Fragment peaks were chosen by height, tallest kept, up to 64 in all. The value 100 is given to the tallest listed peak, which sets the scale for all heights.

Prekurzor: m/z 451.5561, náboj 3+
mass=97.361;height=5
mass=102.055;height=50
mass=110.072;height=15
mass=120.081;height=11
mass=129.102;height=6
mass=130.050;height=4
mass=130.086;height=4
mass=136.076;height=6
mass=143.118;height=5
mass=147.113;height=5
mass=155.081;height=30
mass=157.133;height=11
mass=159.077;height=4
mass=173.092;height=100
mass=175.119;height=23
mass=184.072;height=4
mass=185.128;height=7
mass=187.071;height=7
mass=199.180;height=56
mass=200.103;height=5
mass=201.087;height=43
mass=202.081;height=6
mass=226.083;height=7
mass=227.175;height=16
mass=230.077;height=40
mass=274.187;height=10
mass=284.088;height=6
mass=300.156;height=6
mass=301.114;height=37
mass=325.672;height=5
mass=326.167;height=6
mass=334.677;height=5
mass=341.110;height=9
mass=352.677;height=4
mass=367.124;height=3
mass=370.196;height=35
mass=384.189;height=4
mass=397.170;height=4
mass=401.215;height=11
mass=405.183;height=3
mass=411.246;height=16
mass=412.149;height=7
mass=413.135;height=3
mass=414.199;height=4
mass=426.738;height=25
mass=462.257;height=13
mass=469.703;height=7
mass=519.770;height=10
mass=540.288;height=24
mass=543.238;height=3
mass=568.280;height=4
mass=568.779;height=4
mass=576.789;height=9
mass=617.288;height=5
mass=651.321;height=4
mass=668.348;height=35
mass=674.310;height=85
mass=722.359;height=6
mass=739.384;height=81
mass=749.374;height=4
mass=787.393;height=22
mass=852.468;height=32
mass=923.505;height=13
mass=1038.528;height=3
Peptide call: AENDALAQEHVR, probability 0.99
Elemental formula: C55H89N19O21; Monoisotopic mass: 1351.6480 Da; Intensity explained: 68%; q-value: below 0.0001; Protein match: Replication protein, putative (Pden_2912, A1B652); Protein's organism: Paracoccus denitrificans; Measured neutral mass: 1351.646 Da; Order not fixed by the main ion series: A1-E2
Annotation:
Imm-E	102.055
Imm-H	110.072
int(AL-28)	157.133
int(DA-28)	159.077
a2	173.092
y1	175.119
int(AL)	185.128
int(DA)	187.071
int(AQ)	200.103
b2	201.087
int(ND-28)	202.081
int(ND)	230.077
y2	274.187
int(DAL)	300.156
int(NDA)	301.114
y5-18^2	325.672
y5-17^2	326.167
y5^2	334.677
y6^2	370.196
y3	411.246
b4-18	412.149
int(NDAL)	414.199
y7^2	426.738
y8^2	462.257
y9^2	519.770
y4	540.288
y10-17^2	568.280
y10-17^2 iso1	568.779
y10^2	576.789
y5-17	651.321
y5	668.348
y6-17	722.359
y6	739.384
y7	852.468
y8	923.505
y9	1038.528

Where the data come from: The sample is from Paracoccus denitrificans SD1. Sample details: material: cells. The digestion used trypsin. The spectra come from Orbitrap Exploris 480, and fragmentation was by HCD.